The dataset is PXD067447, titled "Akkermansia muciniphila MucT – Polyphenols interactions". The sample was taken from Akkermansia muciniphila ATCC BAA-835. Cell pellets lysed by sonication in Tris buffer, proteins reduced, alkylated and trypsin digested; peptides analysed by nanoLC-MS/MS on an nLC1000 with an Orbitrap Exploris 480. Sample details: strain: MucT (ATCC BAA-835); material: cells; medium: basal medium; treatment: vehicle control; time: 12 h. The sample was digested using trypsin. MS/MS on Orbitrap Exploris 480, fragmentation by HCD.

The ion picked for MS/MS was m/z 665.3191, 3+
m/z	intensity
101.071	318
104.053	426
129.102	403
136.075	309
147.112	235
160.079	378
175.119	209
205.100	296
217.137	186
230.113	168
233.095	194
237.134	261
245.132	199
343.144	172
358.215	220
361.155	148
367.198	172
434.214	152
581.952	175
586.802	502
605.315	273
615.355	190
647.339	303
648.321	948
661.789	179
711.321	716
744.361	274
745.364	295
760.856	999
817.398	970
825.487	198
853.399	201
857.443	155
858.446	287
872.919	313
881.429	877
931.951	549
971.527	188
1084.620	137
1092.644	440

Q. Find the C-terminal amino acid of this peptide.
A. Residue: lysine (K).

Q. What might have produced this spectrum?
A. MTQLVVERMDSSSYGYK, probability 99%

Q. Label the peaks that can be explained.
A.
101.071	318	imm(Q)
104.053	426	imm(M)
129.102	403	y1-18
136.075	309	imm(Y)
147.112	235	y1
160.079	378	?
175.119	209	?
205.100	296	a2
217.137	186	?
230.113	168	internal TQ
233.095	194	b2
237.134	261	?
245.132	199	?
343.144	172	b3-18
358.215	220	?
361.155	148	b3
367.198	172	y3
434.214	152	?
581.952	175	?
586.802	502	?
605.315	273	?
615.355	190	?
647.339	303	?
648.321	948	?
661.789	179	y11^2
711.321	716	y12^2
744.361	274	?
745.364	295	?
760.856	999	y13^2
817.398	970	y14^2
825.487	198	?
853.399	201	?
857.443	155	?
858.446	287	?
872.919	313	y15-17^2
881.429	877	y15^2
931.951	549	y16^2
971.527	188	?
1084.620	137	?
1092.644	440	?

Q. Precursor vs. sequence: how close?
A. The m/z calculates to 665.3168, so the error is +3.5 ppm.

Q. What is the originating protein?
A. Prepilin-type N-terminal cleavage/methylation domain-containing protein (Amuc_1524, B2ULF8), residues 170 to 186.